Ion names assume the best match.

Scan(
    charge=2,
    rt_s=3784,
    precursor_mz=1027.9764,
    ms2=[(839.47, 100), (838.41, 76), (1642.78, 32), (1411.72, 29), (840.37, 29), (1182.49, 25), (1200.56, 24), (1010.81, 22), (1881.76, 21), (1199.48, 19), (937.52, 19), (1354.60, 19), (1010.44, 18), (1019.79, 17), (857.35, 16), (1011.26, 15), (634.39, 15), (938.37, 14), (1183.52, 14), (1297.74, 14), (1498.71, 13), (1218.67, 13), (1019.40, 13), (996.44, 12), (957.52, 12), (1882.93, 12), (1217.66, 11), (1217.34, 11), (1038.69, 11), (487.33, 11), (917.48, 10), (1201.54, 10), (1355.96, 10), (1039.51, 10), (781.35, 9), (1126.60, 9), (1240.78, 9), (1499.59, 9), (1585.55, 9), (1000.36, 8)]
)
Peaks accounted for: 487.33 (y4) | 634.39 (y5) | 781.35 (y6) | 838.41 (y7) | 857.35 (y19++) | 937.52 (y8) | 1019.79 (parent-NH3++) | 1038.69 (y9) | 1182.49 (y11) | 1183.52 (y11 isotope) | 1199.48 (b16-H2O) | 1217.66 (b16)
Candidate: AAEAAGSSGGGGGSTVGFM[+15.9949]QALR
Match probability: 90%
Mods: oxidation on M19
Elemental formula: C83H135N27O32S
Error: -5.1 ppm
Bond coverage: 8 of 22
Protein's organism: Prymnesium parvum
Neutral mass: 2053.938 Da

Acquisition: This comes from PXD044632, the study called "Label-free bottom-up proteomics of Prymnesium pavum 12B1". The sample material stems from Prymnesium parvum. The sample: strain: 12B1; material: lyophilized cell pellet; extract: tryptic peptides (urea/SDS lysate). Enzyme: trypsin. Fragmentation by CID; spectra measured on Orbitrap Fusion. Fragment m/z values are accurate only to about 0.5.